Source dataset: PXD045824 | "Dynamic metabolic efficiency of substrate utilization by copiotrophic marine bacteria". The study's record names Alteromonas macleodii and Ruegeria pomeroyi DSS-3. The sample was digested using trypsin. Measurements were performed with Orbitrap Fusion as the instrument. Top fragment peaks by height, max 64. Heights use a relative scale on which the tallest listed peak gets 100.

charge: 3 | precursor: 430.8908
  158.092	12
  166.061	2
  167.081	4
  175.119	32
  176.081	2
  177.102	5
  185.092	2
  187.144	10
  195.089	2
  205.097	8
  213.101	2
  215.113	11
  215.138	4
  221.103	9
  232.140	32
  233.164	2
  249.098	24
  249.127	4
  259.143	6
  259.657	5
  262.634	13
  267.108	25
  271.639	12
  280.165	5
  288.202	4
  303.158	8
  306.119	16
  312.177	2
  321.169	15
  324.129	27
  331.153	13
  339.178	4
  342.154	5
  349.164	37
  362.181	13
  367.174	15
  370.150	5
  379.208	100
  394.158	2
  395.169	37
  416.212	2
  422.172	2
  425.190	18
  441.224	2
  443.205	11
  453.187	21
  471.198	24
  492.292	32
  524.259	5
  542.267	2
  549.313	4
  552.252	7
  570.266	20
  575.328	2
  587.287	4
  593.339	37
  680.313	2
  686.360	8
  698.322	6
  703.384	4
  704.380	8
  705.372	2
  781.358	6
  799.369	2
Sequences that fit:
* EHGFVQTLFGR, probability 99%
PTMs: none; Chemical formula: C59H87N17O16; Precursor error: -0.9 ppm; Matched intensity: 66%; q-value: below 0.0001; Source protein: DNA polymerase I (polA, Q5LLS7); Residues: 815-825; Protein's organism: Ruegeria pomeroyi; Observed mass: 1289.651 Da; Stretches of unproven order: E1-H2
Fragment annotation: y1-NH3+ at 158.092, y1+ at 175.119, int GF-CO at 177.102, int TL-CO at 187.144, int HG at 195.089, int GF at 205.097, y2-NH3+ at 215.113, int TL at 215.138, y2+ at 232.140, b2-H2O+ at 249.098, b2+ at 267.108, b3-H2O+ at 306.119, b3+ at 324.129, int HGF at 342.154, y3-NH3+ at 362.181, y3+ at 379.208, int HGFV at 441.224, a4+ at 443.205, b4-H2O+ at 453.187, b4+ at 471.198, y4+ at 492.292, a5+ at 542.267, b5-H2O+ at 552.252, b5+ at 570.266, y5-H2O+ at 575.328, y5+ at 593.339, b6-H2O+ at 680.313, b6+ at 698.322, y6-H2O+ at 703.384, b7-H2O+ at 781.358, b7+ at 799.369